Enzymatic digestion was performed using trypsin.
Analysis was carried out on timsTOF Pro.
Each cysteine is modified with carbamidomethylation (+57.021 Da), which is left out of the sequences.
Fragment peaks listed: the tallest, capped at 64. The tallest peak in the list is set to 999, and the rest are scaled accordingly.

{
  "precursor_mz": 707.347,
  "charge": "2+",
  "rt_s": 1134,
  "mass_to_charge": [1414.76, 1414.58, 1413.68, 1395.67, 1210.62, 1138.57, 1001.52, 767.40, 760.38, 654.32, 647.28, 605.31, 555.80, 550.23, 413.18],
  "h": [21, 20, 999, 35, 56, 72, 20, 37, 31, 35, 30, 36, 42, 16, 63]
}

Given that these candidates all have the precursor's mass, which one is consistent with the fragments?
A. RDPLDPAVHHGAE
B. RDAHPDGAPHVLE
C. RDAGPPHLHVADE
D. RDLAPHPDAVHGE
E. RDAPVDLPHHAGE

It's E: RDAPVDLPHHAGE. The b and y ion matches total 4 for A, 0 for B, 0 for C, 1 for D and 9 for E.

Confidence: 99%
Marked peaks:
* 1413.68 = p
* 1138.57 = b10
* 413.18 = y4
* 767.40 = b7
* 605.31 = b11 2+
* 654.32 = b6
* 760.38 = y7
* 647.28 = y6
* 1001.52 = b9
* 550.23 = y5